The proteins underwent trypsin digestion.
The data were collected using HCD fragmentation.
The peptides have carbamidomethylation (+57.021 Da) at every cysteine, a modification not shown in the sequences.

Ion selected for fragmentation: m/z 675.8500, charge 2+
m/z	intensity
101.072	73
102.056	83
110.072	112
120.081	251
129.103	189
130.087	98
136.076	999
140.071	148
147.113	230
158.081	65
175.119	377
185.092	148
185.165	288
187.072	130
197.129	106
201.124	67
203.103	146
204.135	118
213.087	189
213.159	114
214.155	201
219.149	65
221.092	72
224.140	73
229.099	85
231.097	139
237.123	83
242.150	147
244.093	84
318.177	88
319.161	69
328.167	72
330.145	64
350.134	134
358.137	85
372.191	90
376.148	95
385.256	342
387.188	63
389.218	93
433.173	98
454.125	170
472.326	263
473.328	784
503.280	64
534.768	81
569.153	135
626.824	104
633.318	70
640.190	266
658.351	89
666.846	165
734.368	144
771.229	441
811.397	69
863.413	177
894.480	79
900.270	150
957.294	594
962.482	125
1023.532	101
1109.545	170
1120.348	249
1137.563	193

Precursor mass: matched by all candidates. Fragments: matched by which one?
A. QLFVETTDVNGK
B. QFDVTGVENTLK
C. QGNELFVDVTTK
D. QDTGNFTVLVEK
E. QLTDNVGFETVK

Candidate A: QLFVETTDVNGK. Counting the matched b and y ions gives 10 for A, 1 for B, 1 for C, 2 for D and 3 for E.

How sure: 0.99
Fragment annotation: 101.07 a1, 102.06 imm E, 120.08 imm F, 129.10 y1-H2O, 130.09 y1-NH3, 147.11 y1, 204.14 y2, 214.16 a2, 224.14 b2-H2O, 242.15 b2, 318.18 y3, 372.19 b3-NH3, 389.22 b3, 633.32 y6, 666.85 parent-H2O²⁺, 734.37 y7, 863.41 y8, 962.48 y9, 1109.55 y10